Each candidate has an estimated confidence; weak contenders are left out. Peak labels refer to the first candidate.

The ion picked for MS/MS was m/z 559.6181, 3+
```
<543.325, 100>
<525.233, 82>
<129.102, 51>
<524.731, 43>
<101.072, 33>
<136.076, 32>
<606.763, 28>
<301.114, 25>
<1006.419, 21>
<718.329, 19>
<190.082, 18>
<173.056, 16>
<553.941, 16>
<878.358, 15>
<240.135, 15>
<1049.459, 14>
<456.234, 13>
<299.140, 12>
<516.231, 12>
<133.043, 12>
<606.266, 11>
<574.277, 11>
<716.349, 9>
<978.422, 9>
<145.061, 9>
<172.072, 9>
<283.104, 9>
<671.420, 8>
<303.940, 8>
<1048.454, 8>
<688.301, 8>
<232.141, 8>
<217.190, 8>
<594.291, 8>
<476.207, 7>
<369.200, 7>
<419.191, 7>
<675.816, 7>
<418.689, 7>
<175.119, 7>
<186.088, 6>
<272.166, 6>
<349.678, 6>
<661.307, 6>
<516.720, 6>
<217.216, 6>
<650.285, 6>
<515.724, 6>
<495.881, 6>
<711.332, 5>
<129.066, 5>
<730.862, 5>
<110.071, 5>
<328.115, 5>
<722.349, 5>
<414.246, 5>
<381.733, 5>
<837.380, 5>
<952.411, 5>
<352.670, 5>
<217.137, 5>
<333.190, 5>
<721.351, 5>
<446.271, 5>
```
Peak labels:
y1: 175.119
y2: 232.141
y3: 333.190
y4: 446.271
y5: 543.325
y5²⁺: 272.166
y6: 671.420
b4: 414.246
b5: 574.277
b6: 661.307
b7: 718.329
b8: 878.358
b9: 1006.419
a9: 978.422
precursor-NH3³⁺: 553.941
immonium Q: 101.072
immonium C(cam): 133.043
Best hit: RGSLC(cam)SGC(cam)QKPITGR
Conf.: 99%
PTMs: carbamidomethylation on C5 and carbamidomethylation on C8
Monoisotopic mass: 1675.8246 Da
Precursor error: +4.7 ppm
Protein match: Paxillin (Pxn, Q8VI36)
Taxon: Mus musculus
Precursor neutral mass: 1675.832 Da
Residues whose order the peaks leave open: R1-L4
Probable second peptide in the scan: DGQYYPDDQHSHGR, 3+, precursor 558.90. Ions: b2 173.056, b3 301.114, y3 369.200, y4 456.234, y6 721.351, y9 1048.454

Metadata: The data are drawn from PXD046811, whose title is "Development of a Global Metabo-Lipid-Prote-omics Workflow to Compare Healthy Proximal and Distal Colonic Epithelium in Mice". Derived from Mus musculus. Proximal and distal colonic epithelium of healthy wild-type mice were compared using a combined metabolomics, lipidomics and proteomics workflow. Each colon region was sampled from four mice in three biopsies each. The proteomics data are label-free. The sample: genotype: wild type; health: healthy. Proteins were digested with trypsin. Mass spectrometer Q Exactive HF-X, fragmentation HCD.